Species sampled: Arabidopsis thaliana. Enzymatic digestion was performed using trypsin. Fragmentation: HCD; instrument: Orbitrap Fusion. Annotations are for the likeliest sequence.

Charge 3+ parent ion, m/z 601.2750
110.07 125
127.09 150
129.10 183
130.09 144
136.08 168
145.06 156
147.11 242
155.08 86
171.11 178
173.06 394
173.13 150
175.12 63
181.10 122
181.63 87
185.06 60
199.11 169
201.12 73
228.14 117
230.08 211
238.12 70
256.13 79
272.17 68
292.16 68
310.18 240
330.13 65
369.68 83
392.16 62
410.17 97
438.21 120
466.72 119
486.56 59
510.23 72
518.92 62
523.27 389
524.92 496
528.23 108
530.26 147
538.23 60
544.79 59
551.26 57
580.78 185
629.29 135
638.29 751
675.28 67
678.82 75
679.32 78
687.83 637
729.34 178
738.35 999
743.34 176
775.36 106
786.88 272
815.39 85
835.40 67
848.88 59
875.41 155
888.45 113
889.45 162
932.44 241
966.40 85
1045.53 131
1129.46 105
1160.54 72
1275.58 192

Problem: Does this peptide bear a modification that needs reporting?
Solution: No, nothing to report.

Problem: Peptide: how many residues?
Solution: The peptide is 17 residues long.

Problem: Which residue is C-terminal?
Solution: K = lysine.

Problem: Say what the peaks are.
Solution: 738.35 -> y6, 638.29 -> y11++, 687.83 -> y12++, 524.92 -> y14+++, 173.06 -> b2, 523.27 -> y9++, 786.88 -> y14++, 147.11 -> y1, 932.44 -> y8, 310.18 -> y2, 230.08 -> b3, 1275.58 -> y11, 580.78 -> y10++, 129.10 -> y1-H2O, 171.11 -> int LG, 729.34 -> y13-H2O++, 199.11 -> int PT, 136.08 -> Imm-Y, 145.06 -> a2, 875.41 -> y7, 127.09 -> int GP-CO, 173.13 -> int TV-CO, 530.26 -> y4, 130.09 -> y1-NH3, 629.29 -> y11-H2O++, 1045.53 -> y9, 110.07 -> Imm-H, 181.10 -> int PT-H2O, 438.21 -> y7++, 466.72 -> y8++, 528.23 -> int PTVDD, 410.17 -> b5-H2O, 155.08 -> int GP, 815.39 -> y15++, 369.68 -> y6++, 256.13 -> int GPT, 679.32 -> y12-NH3++, 678.82 -> y12-H2O++, 201.12 -> int TV, 1160.54 -> y10, 238.12 -> int GPT-H2O, 292.16 -> y2-H2O, 835.40 -> y16-NH3++, 330.13 -> int VDD

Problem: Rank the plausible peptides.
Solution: DGGPTVDDLGHHAGYYK
Probability correct: 99%